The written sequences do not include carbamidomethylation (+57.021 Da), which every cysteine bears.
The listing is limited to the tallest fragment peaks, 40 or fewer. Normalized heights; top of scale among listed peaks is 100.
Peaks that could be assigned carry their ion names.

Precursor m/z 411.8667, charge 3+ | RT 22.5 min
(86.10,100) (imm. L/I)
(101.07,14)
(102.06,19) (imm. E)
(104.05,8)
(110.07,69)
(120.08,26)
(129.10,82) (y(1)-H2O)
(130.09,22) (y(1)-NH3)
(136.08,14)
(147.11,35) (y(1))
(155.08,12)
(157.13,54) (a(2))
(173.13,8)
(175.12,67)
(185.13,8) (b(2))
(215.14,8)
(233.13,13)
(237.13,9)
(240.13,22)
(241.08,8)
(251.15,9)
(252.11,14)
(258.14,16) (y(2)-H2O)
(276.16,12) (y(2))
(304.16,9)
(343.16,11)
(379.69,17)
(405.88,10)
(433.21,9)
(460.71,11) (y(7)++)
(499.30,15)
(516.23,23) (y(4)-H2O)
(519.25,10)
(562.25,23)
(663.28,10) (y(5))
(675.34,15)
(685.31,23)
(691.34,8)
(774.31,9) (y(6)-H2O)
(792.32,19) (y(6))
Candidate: ALEKEEEEEK
Match confidence: 0.99
Mass error: +0.8 ppm
Backbone bonds with an ion: 6 of 9
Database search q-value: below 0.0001
Protein: Pre-mRNA-processing factor 40 homolog A (Prpf40a, Q9R1C7)
Precursor neutral mass: 1232.578 Da
Residues the ladder does not order: A1-L2

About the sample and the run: Source species: Mus musculus. Experimental condition: strain: Pkd1 flox/flox; Pax8rtTA; TetOCre; material: primary kidney cell culture; extract: anti-Anks3 immunoprecipitate, 75 kDa gel band. Protein cleavage by trypsin. Analysis was carried out on Q Exactive Plus.